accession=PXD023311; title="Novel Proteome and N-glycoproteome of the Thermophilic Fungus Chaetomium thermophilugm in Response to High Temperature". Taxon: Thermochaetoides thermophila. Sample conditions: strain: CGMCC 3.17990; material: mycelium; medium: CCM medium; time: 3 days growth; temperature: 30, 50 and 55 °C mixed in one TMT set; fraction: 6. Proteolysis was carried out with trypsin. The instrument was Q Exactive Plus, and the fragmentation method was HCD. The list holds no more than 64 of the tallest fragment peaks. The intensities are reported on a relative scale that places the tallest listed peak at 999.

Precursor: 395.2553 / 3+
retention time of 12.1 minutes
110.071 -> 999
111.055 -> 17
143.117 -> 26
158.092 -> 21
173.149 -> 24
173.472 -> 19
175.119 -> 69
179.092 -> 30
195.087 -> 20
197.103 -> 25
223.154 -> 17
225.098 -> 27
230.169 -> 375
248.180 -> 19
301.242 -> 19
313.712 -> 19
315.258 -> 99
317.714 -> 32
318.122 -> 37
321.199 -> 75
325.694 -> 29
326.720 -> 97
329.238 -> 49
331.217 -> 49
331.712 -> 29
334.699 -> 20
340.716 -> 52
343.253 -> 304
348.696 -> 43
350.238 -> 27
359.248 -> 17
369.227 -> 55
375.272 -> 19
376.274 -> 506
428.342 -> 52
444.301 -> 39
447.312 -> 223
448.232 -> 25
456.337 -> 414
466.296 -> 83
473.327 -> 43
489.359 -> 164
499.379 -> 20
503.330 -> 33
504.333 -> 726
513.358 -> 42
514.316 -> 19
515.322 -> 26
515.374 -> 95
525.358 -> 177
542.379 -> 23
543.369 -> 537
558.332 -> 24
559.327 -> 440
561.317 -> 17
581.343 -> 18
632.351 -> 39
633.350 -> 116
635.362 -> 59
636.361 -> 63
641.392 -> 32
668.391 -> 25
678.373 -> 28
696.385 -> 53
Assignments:
- y1, 376.274
- y2, 447.312
- y3, 504.333
- y4, 641.392
- y4^2, 321.199
- b1, 343.253
- b2, 456.337
- b3, 543.369
- b4^2, 340.716
- b5^2, 369.227
- y1-NH3, 359.248
- b3-H2O, 525.358
- b4-H2O^2, 331.712
- a1, 315.258
- a2, 428.342
- a3, 515.374
- HG internal, 195.087
- SH-CO internal, 197.103
- SH internal, 225.098
- H immonium, 110.071
- cleaved tag, 230.169
Ranked matches:
1. (+229.16)-LLSHGAK(+229.16) [99%]
Modifications: a TMT 6/10/11-plex tag on the N-terminus and a TMT 6/10/11-plex tag on K7; Chemical formula: C48[13C]8H96N12[15N]2O13; Theoretical neutral mass: 1182.7490 Da